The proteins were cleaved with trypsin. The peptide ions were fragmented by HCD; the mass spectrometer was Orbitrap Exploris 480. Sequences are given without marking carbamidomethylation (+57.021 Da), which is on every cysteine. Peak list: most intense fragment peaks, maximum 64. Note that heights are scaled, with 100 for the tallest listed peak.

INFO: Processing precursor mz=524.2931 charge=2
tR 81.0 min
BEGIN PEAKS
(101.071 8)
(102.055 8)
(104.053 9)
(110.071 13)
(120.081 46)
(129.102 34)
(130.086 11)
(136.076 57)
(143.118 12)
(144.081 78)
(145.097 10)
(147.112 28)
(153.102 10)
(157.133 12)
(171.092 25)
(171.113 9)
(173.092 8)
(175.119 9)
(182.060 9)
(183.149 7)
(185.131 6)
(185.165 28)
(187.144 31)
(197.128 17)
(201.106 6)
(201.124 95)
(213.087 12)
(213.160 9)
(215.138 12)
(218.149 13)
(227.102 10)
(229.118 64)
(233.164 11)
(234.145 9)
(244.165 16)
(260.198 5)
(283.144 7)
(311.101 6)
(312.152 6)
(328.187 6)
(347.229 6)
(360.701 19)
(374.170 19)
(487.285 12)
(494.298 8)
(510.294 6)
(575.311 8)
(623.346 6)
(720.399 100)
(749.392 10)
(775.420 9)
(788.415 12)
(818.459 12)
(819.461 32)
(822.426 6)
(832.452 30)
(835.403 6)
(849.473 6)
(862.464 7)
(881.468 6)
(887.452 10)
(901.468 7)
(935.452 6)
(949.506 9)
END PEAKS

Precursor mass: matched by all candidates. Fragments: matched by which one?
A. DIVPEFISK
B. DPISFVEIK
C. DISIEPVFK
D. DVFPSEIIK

The answer is DIVPEFISK, option A.

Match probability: 90%
Peak identities: 102.055 Imm-E; 120.081 Imm-F; 129.102 y1-18; 130.086 y1-17; 147.112 y1; 201.124 a2; 229.118 b2; 234.145 y2; 328.187 b3; 347.229 y3; 360.701 y6^2; 374.170 PEF internal; 494.298 y4; 623.346 y5; 720.399 y6; 819.461 y7; 901.468 b8